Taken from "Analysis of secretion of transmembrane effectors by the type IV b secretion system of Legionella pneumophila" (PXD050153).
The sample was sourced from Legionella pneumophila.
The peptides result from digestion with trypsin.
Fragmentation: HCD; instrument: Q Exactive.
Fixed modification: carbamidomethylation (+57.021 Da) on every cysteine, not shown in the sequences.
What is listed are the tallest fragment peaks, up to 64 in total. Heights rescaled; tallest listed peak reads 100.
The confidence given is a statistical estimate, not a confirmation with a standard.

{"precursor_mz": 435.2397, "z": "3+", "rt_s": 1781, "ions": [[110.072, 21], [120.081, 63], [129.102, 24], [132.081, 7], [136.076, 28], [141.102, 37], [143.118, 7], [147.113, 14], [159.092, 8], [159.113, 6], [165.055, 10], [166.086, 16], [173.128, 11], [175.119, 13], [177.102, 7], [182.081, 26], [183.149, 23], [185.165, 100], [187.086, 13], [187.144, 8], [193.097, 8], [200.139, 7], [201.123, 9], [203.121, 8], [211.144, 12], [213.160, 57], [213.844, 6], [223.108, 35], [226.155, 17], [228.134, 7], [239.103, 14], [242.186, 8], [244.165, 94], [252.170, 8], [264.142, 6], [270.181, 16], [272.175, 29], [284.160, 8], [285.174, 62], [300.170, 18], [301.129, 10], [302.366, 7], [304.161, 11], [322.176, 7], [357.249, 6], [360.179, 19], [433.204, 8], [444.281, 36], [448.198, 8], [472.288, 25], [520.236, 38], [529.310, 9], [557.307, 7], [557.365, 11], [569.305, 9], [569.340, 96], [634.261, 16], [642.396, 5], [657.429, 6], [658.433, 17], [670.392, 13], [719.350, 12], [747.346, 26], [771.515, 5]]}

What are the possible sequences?
FYHEGLISLPK
Confidence in the match: near certain

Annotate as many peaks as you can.
Imm-H: 110.072
Imm-F: 120.081
y1-H2O: 129.102
Imm-Y: 136.076
y1: 147.113
y2-H2O: 226.155
y2: 244.165
y5-H2O++: 270.181
y3: 357.249
y4: 444.281
b3: 448.198
y5: 557.365
b5: 634.261
a6: 719.350
b6: 747.346

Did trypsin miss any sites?
It has none.